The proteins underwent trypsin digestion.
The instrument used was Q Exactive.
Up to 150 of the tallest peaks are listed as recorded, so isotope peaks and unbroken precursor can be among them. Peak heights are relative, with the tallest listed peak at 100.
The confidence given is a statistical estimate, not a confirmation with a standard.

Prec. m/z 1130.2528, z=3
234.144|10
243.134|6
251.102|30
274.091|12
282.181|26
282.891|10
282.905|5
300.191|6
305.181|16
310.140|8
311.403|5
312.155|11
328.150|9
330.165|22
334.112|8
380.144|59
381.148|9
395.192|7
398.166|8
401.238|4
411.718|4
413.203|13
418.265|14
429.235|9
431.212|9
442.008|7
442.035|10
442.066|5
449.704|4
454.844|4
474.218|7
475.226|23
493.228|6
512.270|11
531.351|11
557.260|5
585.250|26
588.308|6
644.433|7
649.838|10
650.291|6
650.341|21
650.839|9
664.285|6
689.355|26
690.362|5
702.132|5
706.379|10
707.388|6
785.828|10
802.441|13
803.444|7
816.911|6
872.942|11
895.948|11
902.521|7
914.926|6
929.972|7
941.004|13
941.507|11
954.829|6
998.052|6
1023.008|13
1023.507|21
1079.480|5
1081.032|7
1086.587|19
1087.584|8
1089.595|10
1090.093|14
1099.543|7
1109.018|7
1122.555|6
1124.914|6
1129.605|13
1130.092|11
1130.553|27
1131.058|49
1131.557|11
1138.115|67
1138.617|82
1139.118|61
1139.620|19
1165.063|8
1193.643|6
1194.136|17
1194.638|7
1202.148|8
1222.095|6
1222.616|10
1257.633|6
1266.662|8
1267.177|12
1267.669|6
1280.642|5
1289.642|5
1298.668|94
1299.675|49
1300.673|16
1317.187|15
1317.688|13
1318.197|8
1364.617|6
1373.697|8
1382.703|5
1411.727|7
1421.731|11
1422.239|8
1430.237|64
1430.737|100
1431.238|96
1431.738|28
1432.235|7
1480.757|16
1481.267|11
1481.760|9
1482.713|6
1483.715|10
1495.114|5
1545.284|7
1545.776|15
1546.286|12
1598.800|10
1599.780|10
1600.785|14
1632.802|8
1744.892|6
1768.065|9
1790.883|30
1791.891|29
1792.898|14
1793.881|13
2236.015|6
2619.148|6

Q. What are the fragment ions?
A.
- 234.144: y2 +SK
- 305.181: y3 +A
- 418.265: y4 +I
- 531.351: y5 +I
- 644.433: y6 +I
- 941.004: y17^2
- 1089.595: y20^2 +PSL
- 1138.115: y21^2 +P
- 1202.148: y22^2 +Q
- 1266.662: y23^2 +E
- 1317.187: y24^2 +T
- 1430.237: y26^2 +PE
- 1480.757: y27^2 +T
- 1545.284: y28^2 +E
- 300.191: b3 +VTV
- 429.235: b4 +E
- 929.972: b17^2
- 401.238: y4-17
- 1193.643: y22-17^2
- 1421.731: y26-17^2
- 282.181: b3-18
- 512.270: b5-18
- 872.942: b16-17^2
- 310.140: internal ETP-18
- 312.155: internal TVE-18
- 328.150: internal ETP
- 330.165: internal TVE
- 431.212: internal TVET
- 585.250: internal PETEQ
- 941.507: y17^2 iso1
- 1090.093: y20^2 iso1
- 1138.617: y21^2 iso1
- 1139.118: y21^2 iso2
- 1139.620: y21^2 iso3
- 1194.136: y22-17^2 iso1
- 1194.638: y22-17^2 iso2
- 1317.688: y24^2 iso1
- 1318.197: y24^2 iso2
- 1422.239: y26-17^2 iso1
- 1430.737: y26^2 iso1
- 1431.238: y26^2 iso2
- 1431.738: y26^2 iso3
- 1481.267: y27^2 iso1
- 1481.760: y27^2 iso2
- 1545.776: y28^2 iso1
- 1546.286: y28^2 iso2

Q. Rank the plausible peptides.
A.
* VTVETPETEQPPSLPRPEASQEQVDIIIASK (confidence 99%)

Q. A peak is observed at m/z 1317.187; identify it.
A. The ion observed at m/z 1317.187 is y24^2. It represents the last 24 residues (TEQPPSLPRPEASQEQVDIIIASK), charge 2+.

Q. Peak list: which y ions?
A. y2, y3, y4, y5, y6, y17, y20, y21, y22, y23, y24, y26, y27 and y28.